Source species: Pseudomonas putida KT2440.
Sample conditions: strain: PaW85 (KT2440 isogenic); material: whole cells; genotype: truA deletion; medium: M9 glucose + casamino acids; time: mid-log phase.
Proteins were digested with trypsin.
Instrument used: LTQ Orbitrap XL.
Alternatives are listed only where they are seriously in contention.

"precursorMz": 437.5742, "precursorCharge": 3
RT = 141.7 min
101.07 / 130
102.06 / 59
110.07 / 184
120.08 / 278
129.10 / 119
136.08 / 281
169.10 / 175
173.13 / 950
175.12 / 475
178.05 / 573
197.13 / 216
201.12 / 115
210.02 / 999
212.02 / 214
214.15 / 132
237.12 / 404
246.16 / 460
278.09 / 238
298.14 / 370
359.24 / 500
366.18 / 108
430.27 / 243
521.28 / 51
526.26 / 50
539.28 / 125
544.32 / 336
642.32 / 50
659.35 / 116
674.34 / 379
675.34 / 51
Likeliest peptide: QLPAELDNALAR, near certain, 99%
Chemical formula: C56H95N17O19; Theoretical neutral mass: 1309.6990 Da; Precursor error: +1.3 ppm; Bonds covered: 7 of 11; Protein: DUF945 domain-containing protein (PP_1230, Q88NH9); Species: Pseudomonas putida; Precursor neutral mass: 1309.701 Da
Assigned peaks: 101.07 is a1; 102.06 is imm E; 175.12 is y1; 214.15 is a2; 246.16 is y2; 298.14 is int(PAE); 359.24 is y3; 430.27 is y4; 521.28 is b5-H2O; 539.28 is b5; 544.32 is y5; 642.32 is y6-NH3; 659.35 is y6